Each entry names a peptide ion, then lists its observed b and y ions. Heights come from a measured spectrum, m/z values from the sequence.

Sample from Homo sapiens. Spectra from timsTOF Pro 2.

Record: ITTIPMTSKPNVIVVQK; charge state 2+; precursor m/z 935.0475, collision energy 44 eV
316.187 : 57 b3
429.271 : 100 b4
845.444 : 49 b8
896.556 : 39 y8
1111.683 : 24 y10
1283.703 : 47 b12
1440.824 : 43 y13
1495.855 : 32 b14

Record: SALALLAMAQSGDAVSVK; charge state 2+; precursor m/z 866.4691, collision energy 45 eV
246.181 : 86 y2
272.160 : 70 b3
333.213 : 39 y3
343.198 : 100 b4
432.282 : 52 y4
456.282 : 43 b5
569.366 : 39 b6
640.403 : 47 b7
675.367 : 24 y7
762.399 : 52 y8
771.443 : 21 b8
842.480 : 42 b9
890.458 : 46 y9
961.495 : 42 y10
1092.535 : 35 y11
1163.573 : 67 y12

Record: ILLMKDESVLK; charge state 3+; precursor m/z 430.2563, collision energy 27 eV
227.175 : 28 b2
475.255 : 39 y8++
531.797 : 19 y9++
575.340 : 25 y5
588.339 : 30 y10++
690.367 : 100 y6
818.462 : 16 y7
843.464 : 9 b7
949.502 : 46 y8
1062.586 : 15 y9

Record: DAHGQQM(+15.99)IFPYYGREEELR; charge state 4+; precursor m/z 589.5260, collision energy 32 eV
288.203 : 6 y2
319.138 : 8 b6++
324.130 : 16 b3
381.152 : 14 b4
392.656 : 23 b7++
417.246 : 6 y3
444.730 : 3 y7++
509.210 : 11 b5
526.262 : 10 y8++
607.794 : 6 y9++
637.269 : 34 b6
656.320 : 100 y10++
675.331 : 5 y5
729.854 : 25 y11++
784.304 : 17 b7
786.396 : 8 y12++
897.388 : 1 b8
1044.457 : 3 b9
1051.517 : 6 y8

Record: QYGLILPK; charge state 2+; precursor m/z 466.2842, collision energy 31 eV
244.166 : 84 y2
349.151 : 44 b3
357.250 : 97 y3
462.235 : 60 b4
470.334 : 24 y4
575.319 : 68 b5
583.418 : 44 y5
640.439 : 100 y6
803.503 : 43 y7

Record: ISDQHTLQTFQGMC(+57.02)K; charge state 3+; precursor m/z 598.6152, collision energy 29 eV
307.143 : 51 y2
385.670 : 47 y6++
436.194 : 67 y7++
438.184 : 49 y3
462.233 : 59 b8++
495.205 : 100 y4
512.757 : 47 b9++
623.264 : 25 y5
675.818 : 40 y11++
678.831 : 58 b12++
682.315 : 35 b6
739.848 : 39 y12++
770.332 : 38 y6
795.400 : 30 b7
797.361 : 51 y13++
824.366 : 52 b14++
840.877 : 72 y14++
871.380 : 52 y7
923.458 : 29 b8
999.439 : 35 y8
1024.506 : 44 b9
1112.523 : 41 y9
1213.570 : 48 y10

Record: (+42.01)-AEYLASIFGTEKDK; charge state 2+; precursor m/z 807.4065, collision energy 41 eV
243.098 : 29 b2
390.235 : 13 y3
406.161 : 100 b3
519.245 : 80 b4
519.277 : 17 y4
590.282 : 39 b5
620.325 : 10 y5
677.314 : 12 b6
677.346 : 27 y6
790.398 : 9 b7
824.415 : 51 y7
937.467 : 12 b8
937.499 : 20 y8
1024.531 : 18 y9
1095.536 : 20 b10
1095.568 : 35 y10
1208.652 : 16 y11
1371.715 : 3 y12

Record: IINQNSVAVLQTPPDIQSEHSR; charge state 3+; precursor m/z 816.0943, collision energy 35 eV
399.210 : 31 y3
469.277 : 41 b4
534.757 : 39 y9++
583.283 : 100 y10++
583.320 : 32 b5
615.284 : 35 y5
633.807 : 20 y11++
670.352 : 37 b6
697.837 : 39 y12++
743.343 : 30 y6
754.379 : 34 y13++
769.420 : 22 b7
839.431 : 66 y15++
840.457 : 10 b8
888.966 : 37 y16++
939.526 : 23 b9
971.454 : 19 y8
1052.610 : 11 b10
1053.532 : 23 y19++
1068.507 : 16 y9
1093.066 : 15 b20++
1110.554 : 42 y20++
1165.560 : 91 y10
1180.668 : 20 b11
1266.607 : 15 y11
1281.716 : 21 b12

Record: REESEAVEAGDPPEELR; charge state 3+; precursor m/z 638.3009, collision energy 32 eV
370.701 : 100 y6++
501.230 : 39 b9++
529.741 : 95 b10++
631.268 : 89 b5
643.341 : 64 y5
702.305 : 64 b6
740.394 : 76 y6
801.374 : 62 b7
855.421 : 57 y7
912.442 : 87 y8
930.416 : 62 b8
983.479 : 18 y9